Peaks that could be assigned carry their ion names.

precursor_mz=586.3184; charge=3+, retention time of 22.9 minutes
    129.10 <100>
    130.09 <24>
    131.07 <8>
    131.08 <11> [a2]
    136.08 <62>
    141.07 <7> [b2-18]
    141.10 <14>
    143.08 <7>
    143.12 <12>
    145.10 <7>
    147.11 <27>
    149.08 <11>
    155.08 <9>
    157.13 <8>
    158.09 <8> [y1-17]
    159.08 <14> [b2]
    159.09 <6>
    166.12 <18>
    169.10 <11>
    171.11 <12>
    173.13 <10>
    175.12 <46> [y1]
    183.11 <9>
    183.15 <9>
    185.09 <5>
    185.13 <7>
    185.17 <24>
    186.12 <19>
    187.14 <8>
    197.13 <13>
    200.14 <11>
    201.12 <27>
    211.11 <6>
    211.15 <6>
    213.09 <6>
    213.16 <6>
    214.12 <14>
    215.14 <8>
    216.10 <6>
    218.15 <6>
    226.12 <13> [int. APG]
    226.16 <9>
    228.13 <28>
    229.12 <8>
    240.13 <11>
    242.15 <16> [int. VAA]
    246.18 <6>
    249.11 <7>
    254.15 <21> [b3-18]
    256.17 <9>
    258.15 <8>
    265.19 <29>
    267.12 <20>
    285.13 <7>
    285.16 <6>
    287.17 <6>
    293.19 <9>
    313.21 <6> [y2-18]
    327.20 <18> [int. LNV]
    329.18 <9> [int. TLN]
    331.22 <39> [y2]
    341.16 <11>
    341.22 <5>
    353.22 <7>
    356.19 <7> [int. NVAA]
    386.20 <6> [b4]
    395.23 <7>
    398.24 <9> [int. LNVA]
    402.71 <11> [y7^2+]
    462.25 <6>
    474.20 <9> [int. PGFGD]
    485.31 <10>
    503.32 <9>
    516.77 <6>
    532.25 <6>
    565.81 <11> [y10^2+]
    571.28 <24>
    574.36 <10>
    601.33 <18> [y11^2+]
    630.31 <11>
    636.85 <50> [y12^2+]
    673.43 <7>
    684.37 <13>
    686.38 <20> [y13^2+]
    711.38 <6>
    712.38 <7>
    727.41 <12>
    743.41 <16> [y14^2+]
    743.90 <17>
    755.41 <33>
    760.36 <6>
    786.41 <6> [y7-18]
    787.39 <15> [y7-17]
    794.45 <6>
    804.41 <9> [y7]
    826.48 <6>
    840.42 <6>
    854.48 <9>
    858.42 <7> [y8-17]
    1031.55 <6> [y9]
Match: GTLNVAAVK[+27.9949]APGFGDRR (probable)
Chemical formula: C76H125N25O23 | Precursor error: -2.6 ppm | Intensity explained: 30% | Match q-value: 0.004 | Protein match: Chaperonin GroEL (groEL, A0A0K2G9S5) | Taxon: Nitrospira moscoviensis | Measured neutral mass: 1755.933 Da | Residues whose order the peaks leave open: G1-T2, K9-A10, P11-D15

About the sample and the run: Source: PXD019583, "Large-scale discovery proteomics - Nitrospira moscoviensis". The biological source of the sample is Nitrospira moscoviensis. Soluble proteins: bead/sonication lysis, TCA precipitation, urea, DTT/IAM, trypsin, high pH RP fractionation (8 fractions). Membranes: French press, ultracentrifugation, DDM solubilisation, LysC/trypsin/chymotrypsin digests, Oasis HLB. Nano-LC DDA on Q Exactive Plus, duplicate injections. Proteolysis: trypsin.